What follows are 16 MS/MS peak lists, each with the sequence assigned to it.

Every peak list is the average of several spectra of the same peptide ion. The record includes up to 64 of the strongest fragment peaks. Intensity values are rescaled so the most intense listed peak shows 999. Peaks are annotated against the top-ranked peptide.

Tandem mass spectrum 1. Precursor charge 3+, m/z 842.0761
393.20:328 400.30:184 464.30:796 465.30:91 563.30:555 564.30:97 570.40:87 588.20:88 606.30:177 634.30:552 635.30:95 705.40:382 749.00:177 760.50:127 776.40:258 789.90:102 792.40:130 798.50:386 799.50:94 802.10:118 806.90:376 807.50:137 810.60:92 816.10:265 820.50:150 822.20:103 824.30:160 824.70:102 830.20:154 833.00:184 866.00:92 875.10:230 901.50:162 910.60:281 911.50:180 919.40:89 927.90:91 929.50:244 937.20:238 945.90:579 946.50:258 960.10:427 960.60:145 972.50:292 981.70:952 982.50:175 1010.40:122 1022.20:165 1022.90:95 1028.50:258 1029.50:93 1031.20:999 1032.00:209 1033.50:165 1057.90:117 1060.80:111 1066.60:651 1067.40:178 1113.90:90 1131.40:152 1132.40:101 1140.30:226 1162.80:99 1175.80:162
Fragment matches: y3 +M(ox)AR 393.20; y4 +A 464.30; y5 +V 563.30; y6 +A 634.30; y7 +A 705.40; y8 +A 776.40; y10 +QE 1033.50; y14++ 749.00; y15++ +V 798.50; y18++ +PLI 960.10; y21++ +GGS 1060.80; b7 606.30; b10 +PLI 929.50; b11 +V 1028.50; b16++ 810.60; b17++ +E 875.10; b18++ +A 910.60; b19++ +A 945.90; b20++ +A 981.70; b21++ +V 1031.20; b22++ +A 1066.60; b23++ +M(ox) 1140.30; b24++ +A 1175.80; b7-H2O 588.20; b20-H2O++ 972.50; a10 or b18-H2O++ 901.50; y4 M+1 465.30; y5 M+1 564.30; y6 M+1 635.30; b11 M+1 1029.50
Rank 1: AFADGGSPLIVNSFDQEAAAVAM(ox)AR
Certainty: very strong
Alternative assignments: none
PTMs: oxidation on M23
Monoisotopic mass: 2523.2064 Da
Bonds covered: 14 of 24

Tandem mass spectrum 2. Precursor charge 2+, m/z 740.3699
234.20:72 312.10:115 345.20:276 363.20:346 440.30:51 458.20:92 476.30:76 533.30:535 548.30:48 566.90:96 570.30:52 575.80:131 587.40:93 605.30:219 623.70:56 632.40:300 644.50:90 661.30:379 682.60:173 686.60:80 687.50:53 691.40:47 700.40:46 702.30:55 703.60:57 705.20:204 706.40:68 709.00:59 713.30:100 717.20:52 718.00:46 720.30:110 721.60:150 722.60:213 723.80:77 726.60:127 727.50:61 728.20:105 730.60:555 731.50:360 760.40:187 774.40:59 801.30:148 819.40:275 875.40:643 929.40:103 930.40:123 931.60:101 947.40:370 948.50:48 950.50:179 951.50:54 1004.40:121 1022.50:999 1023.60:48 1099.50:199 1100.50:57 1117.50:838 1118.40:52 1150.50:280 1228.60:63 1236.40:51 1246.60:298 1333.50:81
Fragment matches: y2 +SK 234.20; y3 +E 363.20; y4 +I 476.30; y5 +G 533.30; y6 +Q 661.30; y7 +V 760.40; y8 +D 875.40; y9 +F 1022.50; y10 +Q 1150.50; y10++ 575.80; y11++ +L 632.40; b4 458.20; b5 +F 605.30; b6 +D 720.30; b7 +V 819.40; b8 +Q 947.40; b9 +G 1004.40; b10 +I 1117.50; b11 +E 1246.60; b12 +S 1333.50; y3-H2O 345.20; y10-H2O++ 566.90; b3-H2O 312.10; b4-H2O 440.30; b5-H2O 587.40; b6-H2O 702.30; b7-H2O 801.30; b8-H2O 929.40; b8-NH3 930.40; b10-H2O 1099.50; b11-H2O 1228.60; b8 M+1 948.50; y9 M+1 1023.60; b10 M+1 1118.40
Rank 1: DTLQFDVQGIESK
Certainty: very strong
Alternative assignments: none
PTMs: none
Monoisotopic mass: 1478.7253 Da
Bonds covered: 11 of 12

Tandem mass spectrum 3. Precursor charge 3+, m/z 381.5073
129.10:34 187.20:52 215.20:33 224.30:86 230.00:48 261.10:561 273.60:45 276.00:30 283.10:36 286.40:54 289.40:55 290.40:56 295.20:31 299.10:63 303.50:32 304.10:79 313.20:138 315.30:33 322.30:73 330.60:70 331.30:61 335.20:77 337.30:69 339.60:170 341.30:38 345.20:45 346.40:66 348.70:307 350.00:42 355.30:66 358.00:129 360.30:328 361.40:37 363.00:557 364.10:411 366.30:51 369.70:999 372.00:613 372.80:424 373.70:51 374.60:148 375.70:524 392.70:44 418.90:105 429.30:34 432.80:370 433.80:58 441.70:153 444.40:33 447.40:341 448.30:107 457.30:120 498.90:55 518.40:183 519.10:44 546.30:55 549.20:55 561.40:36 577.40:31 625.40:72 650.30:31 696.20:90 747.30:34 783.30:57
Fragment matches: y3 +GGK 261.10; y4 +V 360.30; y5 +S 447.40; y5++ 224.30; y6 +A 518.40; y9++ +HEE 457.30; b2 +DN 230.00; b5 +HEE 625.40; b5++ 313.20; b6 +A 696.20; b6++ 348.70; b7 +S 783.30; b8++ +V 441.70; b10++ +GG 498.90; b6-H2O++ 339.60; b8-H2O++ 432.80; precursor-H2O+++ 375.70; y4 M+1 361.40; y5 M+1 448.30
Rank 1: DNHEEASVGGK
Certainty: very strong
Alternative assignments: none
PTMs: none
Monoisotopic mass: 1141.5000 Da
Bonds covered: 6 of 10

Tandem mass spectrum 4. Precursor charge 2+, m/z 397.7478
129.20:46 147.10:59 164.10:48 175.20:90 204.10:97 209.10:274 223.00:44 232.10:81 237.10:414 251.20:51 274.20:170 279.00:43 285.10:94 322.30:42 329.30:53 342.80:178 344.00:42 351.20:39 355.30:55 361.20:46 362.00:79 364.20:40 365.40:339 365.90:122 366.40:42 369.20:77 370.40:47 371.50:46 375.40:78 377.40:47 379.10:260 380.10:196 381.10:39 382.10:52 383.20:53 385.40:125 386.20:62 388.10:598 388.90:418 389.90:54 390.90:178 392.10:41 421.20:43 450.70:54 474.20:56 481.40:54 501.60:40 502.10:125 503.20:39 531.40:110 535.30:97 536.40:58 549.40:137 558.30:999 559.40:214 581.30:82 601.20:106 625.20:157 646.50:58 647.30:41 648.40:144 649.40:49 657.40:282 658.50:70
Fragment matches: y1 +K 147.10; y3 +QI 388.10; y5 +GL 558.30; y6 +V 657.40; b2 +HV 237.10; b4++ +GL 204.10; b5 +Q 535.30; b6 +I 648.40; a2 209.10; y5 M+1 559.40; b6 M+1 649.40; y6 M+1 658.50
Rank 1: HVGLQIK
Certainty: very strong
Alternative assignments: none
PTMs: none
Monoisotopic mass: 793.4810 Da
Bonds covered: 5 of 6

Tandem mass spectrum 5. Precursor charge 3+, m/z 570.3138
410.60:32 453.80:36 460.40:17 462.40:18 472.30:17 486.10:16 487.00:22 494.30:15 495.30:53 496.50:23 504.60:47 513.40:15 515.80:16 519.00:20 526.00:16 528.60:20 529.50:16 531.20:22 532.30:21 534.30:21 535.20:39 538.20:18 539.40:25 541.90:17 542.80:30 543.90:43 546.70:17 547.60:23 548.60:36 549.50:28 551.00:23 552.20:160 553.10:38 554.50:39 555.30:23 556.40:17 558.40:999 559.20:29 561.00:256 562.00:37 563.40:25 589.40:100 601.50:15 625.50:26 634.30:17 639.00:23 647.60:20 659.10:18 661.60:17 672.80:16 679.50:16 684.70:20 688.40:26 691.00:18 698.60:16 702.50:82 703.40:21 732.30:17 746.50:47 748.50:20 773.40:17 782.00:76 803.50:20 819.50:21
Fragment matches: y5 589.40; y6 +L 702.50; b7 819.50; b10++ +STL 561.00; b10-H2O++ or b10-NH3++ 552.20; y6 M+1 703.40
Rank 1: FYRPALASTLEEIAK
Certainty: very strong
Alternative assignments: none
PTMs: none
Monoisotopic mass: 1707.9196 Da
Bonds covered: 3 of 14

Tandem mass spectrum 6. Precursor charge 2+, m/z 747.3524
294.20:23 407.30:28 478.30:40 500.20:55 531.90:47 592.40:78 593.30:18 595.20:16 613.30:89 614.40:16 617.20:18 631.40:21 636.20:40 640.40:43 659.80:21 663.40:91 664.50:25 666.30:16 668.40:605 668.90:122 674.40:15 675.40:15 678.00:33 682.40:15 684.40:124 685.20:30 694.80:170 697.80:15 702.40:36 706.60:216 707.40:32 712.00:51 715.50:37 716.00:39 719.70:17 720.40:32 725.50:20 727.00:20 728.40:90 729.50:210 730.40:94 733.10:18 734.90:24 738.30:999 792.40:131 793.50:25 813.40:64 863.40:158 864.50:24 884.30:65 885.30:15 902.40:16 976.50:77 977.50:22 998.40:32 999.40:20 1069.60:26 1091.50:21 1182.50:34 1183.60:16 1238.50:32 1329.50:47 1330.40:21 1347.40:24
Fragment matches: y2 +M(ox)K 294.20; y3 +L 407.30; y4 +A 478.30; y5 +N 592.40; y6 +A 663.40; y7 +E 792.40; y8 +A 863.40; y9 +L 976.50; y10 +D 1091.50; y11 +M(ox) 1238.50; y12++ +P 668.40; b6 631.40; b7 +A 702.40; b9 +EA 902.40; b5-H2O 500.20; b6-H2O 613.30; b7-H2O 684.40; b8-H2O 813.40; b9-H2O 884.30; b10-H2O 998.40; b11-H2O 1069.60; b12-H2O 1182.50; b13-H2O 1329.50; precursor-H2O++ 738.30; y5 M+1 593.30; b6-H2O M+1 614.40; y6 M+1 664.50; y7 M+1 793.50; y8 M+1 864.50; b9-H2O M+1 885.30; y9 M+1 977.50; b13-H2O M+1 1330.40
Rank 1: GTPM(ox)DLAEANALM(ox)K
Certainty: very strong
Alternative assignments: none
PTMs: oxidation on M4 and oxidation on M13
Monoisotopic mass: 1492.6902 Da
Bonds covered: 11 of 13

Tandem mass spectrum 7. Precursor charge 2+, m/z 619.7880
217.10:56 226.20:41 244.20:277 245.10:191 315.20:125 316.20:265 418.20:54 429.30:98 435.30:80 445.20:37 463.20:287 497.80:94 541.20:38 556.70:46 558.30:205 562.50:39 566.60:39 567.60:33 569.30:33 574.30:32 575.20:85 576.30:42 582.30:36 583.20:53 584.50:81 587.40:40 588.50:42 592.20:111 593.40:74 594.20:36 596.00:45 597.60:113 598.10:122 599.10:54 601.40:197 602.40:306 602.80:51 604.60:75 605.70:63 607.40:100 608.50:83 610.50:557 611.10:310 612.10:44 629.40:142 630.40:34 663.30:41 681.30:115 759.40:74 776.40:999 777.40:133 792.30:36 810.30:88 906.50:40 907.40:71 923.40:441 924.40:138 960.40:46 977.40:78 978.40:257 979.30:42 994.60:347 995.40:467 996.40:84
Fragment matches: y2 +PK 244.20; y3 +A 315.20; y4 +N 429.30; y5 +E 558.30; y6 +A 629.40; y7 +F 776.40; y8 +F 923.40; y9 +A 994.60; y9++ 497.80; b2 +DE 245.10; b3 +A 316.20; b4 +F 463.20; b6 +FA 681.30; b7 +E 810.30; b8 +N 924.40; b9 +A 995.40; y2-H2O 226.20; y5-NH3 541.20; y7-NH3 759.40; b4-H2O 445.20; b5-H2O 592.20; b6-H2O 663.30; b7-H2O 792.30; b8-NH3 907.40; b9-NH3 978.40; a2 217.10; a4 435.30; a5 582.30; precursor-H2O++ 610.50; y6 M+1 630.40; y7 M+1 777.40; b9-NH3 M+1 979.30; b9 M+1 996.40
Rank 1: DEAFFAENAPK
Certainty: very strong
Alternative assignments: none
PTMs: none
Monoisotopic mass: 1237.5615 Da
Bonds covered: 8 of 10

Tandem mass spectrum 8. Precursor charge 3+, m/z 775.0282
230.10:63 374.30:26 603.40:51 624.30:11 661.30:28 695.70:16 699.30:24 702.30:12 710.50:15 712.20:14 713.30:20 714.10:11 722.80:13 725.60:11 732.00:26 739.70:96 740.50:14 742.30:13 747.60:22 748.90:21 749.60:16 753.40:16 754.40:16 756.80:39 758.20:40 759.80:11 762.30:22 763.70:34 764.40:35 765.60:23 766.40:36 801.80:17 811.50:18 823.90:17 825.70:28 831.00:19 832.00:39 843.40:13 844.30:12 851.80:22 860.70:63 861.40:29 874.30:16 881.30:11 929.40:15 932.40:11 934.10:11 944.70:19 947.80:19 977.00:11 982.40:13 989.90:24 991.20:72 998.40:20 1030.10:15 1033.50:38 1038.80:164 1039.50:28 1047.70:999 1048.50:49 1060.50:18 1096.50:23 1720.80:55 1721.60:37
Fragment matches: y2 +PN 230.10; y5 +PYI 603.40; y12++ 732.00; y14++ +SI 832.00; b6 661.30; b8 +SI 861.40; b15 1720.80; b17++ +PY 991.20; b18++ +I 1047.70; b15-H2O++ 851.80
Rank 1: DIFDAVSIC(cam)NGHYEVPYIPN
Certainty: strong
Alternative assignments: none
PTMs: carbamidomethylation on C9
Monoisotopic mass: 2322.0627 Da
Bonds covered: 5 of 19

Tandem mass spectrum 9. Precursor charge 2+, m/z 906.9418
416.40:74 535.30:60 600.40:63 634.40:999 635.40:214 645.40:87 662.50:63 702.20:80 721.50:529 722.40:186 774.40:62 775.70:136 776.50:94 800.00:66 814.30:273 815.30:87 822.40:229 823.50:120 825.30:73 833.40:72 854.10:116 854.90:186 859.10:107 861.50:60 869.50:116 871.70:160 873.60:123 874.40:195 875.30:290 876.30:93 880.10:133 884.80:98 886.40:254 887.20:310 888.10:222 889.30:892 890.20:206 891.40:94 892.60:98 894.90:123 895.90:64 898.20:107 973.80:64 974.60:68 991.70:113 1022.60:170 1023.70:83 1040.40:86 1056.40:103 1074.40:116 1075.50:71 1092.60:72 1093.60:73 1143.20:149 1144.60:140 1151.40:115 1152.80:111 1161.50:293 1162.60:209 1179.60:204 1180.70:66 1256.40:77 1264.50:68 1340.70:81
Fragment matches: y5 634.40; y6 +S 721.50; y7 +T 822.40; y9 +LS 1022.60; y15++ 871.70; b6 662.50; b10 1092.60; b11 +S 1179.60; b6-NH3 645.40; b7-NH3 774.40; b8-H2O 886.40; b9-NH3 974.60; b11-H2O 1161.50; precursor-H2O++ 898.20; y5 M+1 635.40; y6 M+1 722.40; y7 M+1 823.50; y9 M+1 1023.70; b11 M+1 1180.70
Rank 1: ANTDFLELSTSPSFQR
Certainty: very strong
Alternative assignments: none
PTMs: none
Monoisotopic mass: 1811.8690 Da
Bonds covered: 6 of 15

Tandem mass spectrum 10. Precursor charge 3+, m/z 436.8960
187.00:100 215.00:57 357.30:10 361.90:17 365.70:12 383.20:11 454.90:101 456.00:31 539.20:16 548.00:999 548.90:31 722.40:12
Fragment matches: y6 722.40; y7++ +W 454.90; y8++ +W 548.00; b2 +DV 215.00; a2 187.00
Rank 1: DVWWHDIIPK
Certainty: strong
Alternative assignments: none
PTMs: none
Monoisotopic mass: 1307.6663 Da
Bonds covered: 3 of 9

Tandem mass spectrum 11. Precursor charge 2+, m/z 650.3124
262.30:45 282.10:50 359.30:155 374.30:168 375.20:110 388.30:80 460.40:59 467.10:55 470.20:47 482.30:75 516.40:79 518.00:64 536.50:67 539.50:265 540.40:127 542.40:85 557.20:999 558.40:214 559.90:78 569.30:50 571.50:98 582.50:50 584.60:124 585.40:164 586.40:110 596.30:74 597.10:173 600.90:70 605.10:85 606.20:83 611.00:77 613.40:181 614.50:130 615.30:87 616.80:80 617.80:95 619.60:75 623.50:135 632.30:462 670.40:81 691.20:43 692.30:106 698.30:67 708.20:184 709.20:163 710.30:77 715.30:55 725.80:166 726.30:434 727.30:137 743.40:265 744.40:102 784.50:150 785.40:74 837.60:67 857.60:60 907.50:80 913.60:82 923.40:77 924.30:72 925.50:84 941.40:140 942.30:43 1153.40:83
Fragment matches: y2 +DK 262.30; y3 +P 359.30; y4 +T 460.40; y5 +P 557.20; y6 +I 670.40; y7 +N 784.50; y8 +E 913.60; y10++ +NN 571.50; b5 516.40; b7 +NI 743.40; b9 +PT 941.40; b11 +PD 1153.40; b6-NH3 613.40; b7-NH3 726.30; b9-H2O 923.40; a7 715.30; b7-NH3 M+1 727.30; b7 M+1 744.40; y7 M+1 785.40; b9 M+1 942.30
Rank 1: ASNNENIPTPDK
Certainty: very strong
Alternative assignments: none
PTMs: none
Monoisotopic mass: 1298.6103 Da
Bonds covered: 9 of 11

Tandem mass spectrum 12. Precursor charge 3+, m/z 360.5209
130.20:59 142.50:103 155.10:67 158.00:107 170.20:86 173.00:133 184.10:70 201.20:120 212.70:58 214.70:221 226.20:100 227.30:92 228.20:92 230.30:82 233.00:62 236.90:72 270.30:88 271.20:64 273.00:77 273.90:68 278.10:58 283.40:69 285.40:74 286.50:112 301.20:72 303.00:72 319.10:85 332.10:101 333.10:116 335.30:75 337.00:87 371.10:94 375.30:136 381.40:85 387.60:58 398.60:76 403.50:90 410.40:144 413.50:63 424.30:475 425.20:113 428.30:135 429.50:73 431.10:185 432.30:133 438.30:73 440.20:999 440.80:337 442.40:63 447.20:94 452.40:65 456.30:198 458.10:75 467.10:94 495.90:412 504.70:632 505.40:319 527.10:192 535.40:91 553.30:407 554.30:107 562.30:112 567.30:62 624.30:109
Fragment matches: y3 +YNK 424.30; y4 +E 553.30; y5 +A 624.30; y7++ +RV 440.20; y8++ +E 504.70; b2 +AE 201.20; b4 +RV 456.30; b7++ +AEY 410.40; y8-H2O++ 495.90; b4-H2O 438.30; y3 M+1 425.20; y4 M+1 554.30
Rank 1: AERVAEYNK
Certainty: very strong
Alternative assignments: none
PTMs: none
Monoisotopic mass: 1078.5407 Da
Bonds covered: 6 of 8

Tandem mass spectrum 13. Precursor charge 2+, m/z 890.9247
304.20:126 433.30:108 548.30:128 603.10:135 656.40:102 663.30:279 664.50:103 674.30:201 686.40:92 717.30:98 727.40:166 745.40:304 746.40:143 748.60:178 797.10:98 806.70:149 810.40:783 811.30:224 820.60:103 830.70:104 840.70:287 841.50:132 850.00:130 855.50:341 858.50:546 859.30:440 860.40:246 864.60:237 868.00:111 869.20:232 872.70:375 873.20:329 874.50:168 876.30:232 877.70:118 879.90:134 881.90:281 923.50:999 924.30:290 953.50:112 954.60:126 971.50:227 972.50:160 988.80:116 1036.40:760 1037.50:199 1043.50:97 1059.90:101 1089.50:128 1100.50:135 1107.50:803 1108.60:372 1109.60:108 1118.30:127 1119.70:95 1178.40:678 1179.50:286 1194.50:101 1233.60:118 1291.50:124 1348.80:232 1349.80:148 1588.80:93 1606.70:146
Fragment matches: y2 +ER 304.20; y4 +DE 548.30; y5 +D 663.30; y6 +M(ox) 810.40; y7 +L 923.50; y8 +L 1036.40; y9 +A 1107.50; y10 +A 1178.40; y11 +L 1291.50; y13++ +FG 748.60; b6 603.10; b7 +A 674.30; b8 +A 745.40; b9 +L 858.50; b10 +L 971.50; b12 +M(ox)D 1233.60; b15 +DEE 1606.70; y9-H2O 1089.50; b7-H2O 656.40; b8-H2O 727.40; b10-H2O 953.50; b11-H2O 1100.50; b15-H2O 1588.80; y3 or b4 433.30; y12 or b13 1348.80; precursor-H2O++ 881.90; b8 M+1 746.40; y6 M+1 811.30; b10 M+1 972.50; y8 M+1 1037.50; y9 M+1 1108.60; y10 M+1 1179.50
Rank 1: IGDFGLAALLM(ox)DDEER
Certainty: very strong
Alternative assignments: none
PTMs: oxidation on M11
Monoisotopic mass: 1779.8349 Da
Bonds covered: 11 of 15

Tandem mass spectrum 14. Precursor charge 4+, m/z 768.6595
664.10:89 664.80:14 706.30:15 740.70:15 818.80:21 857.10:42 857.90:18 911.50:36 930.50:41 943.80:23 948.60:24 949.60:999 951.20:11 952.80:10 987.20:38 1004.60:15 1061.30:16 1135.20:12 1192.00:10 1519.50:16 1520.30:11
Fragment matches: y24+++ 857.10; y25+++ +Y 911.50; y26+++ +G 930.50; y27+++ +G 949.60; y28+++ +I 987.20; y13++ or y19-H2O+++ 664.10
Rank 1: IIGGYDANFILIQVLDRPEGGKPSNDAAK
Certainty: strong
Alternative assignments: none
PTMs: none
Monoisotopic mass: 3070.6087 Da
Bonds covered: 5 of 28

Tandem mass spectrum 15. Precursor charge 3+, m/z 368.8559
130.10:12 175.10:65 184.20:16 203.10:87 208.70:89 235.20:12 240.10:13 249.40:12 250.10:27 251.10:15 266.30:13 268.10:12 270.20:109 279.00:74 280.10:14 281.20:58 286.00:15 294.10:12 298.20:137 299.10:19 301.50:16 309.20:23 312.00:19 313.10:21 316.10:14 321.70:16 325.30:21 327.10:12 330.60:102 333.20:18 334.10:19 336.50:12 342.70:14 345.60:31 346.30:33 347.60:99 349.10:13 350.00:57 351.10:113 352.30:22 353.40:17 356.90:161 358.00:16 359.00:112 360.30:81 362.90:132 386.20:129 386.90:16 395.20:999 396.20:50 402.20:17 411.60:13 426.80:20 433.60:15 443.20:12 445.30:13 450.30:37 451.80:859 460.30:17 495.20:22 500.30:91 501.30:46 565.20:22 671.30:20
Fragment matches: y3++ +IKR 208.70; y6++ +EED 395.20; y7++ +I 451.80; y8++ +S 495.20; b2 +DS 203.10; y6-H2O++ 386.20; b3-H2O 298.20; b6-H2O 671.30; y5++ or y8+++ 330.60; precursor-H2O+++ 362.90
Rank 1: DSIEEDIKR
Certainty: very strong
Alternative assignments: none
PTMs: none
Monoisotopic mass: 1103.5459 Da
Bonds covered: 4 of 8

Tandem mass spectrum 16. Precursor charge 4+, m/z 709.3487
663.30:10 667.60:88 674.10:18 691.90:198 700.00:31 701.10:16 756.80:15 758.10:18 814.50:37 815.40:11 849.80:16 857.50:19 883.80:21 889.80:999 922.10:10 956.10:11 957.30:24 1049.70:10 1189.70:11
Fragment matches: y16++ 957.30; y18+++ +GK 700.00; y22+++ 814.50; y24+++ +PE 889.80
Rank 1: APPETAGIGKPENYEELDKEYVDAAK
Certainty: strong
Alternative assignments: none
PTMs: none
Monoisotopic mass: 2833.3658 Da
Bonds covered: 4 of 25

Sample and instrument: Organism of origin: Schizosaccharomyces pombe. For these spectra the fragmentation method was CID. Fragment m/z values are accurate only to about 0.5.